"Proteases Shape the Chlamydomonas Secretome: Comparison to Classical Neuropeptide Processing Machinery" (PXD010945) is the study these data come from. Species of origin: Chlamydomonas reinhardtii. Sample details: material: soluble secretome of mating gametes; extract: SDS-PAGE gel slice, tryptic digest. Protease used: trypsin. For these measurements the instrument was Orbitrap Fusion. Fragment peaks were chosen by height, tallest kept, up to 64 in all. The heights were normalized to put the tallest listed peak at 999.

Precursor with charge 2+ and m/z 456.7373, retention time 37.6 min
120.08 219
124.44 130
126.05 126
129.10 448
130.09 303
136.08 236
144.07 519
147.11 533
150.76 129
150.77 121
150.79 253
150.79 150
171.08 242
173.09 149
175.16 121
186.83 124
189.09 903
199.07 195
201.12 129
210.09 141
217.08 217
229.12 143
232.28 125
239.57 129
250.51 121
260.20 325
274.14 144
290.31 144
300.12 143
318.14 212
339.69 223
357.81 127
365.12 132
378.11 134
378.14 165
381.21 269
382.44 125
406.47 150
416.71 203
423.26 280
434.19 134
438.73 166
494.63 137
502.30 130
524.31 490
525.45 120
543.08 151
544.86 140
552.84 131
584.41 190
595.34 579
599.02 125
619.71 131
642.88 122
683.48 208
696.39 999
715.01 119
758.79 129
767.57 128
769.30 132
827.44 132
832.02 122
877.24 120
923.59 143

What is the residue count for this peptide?
It has 8 residues.

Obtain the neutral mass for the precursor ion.
911.460 Da, obtained as 2 × (m/z − 1.00728).

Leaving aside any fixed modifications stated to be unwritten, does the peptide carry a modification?
None to report.

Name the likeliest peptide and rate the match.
{"DTTATYLK": "high"}

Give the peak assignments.
y1-H2O = 129.10, y1-NH3 = 130.09, imm Y = 136.08, y1 = 147.11, a2 = 189.09, b2-H2O = 199.07, b2 = 217.08, y2 = 260.20, int. TTA = 274.14, b3-H2O = 300.12, y6-H2O 2+ = 339.69, y3 = 423.26, y4 = 524.31, y5 = 595.34, y6 = 696.39

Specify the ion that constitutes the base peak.
For m/z 696.39, the assignment is y6: the last 6 residues (TATYLK), charge 1+.

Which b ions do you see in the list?
b2.

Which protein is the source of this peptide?
Protein kinase domain-containing protein (CHLRE_10g455000v5, A0A2K3DBF5), residues 83 to 90 (not unique: other genes encoding it, 1).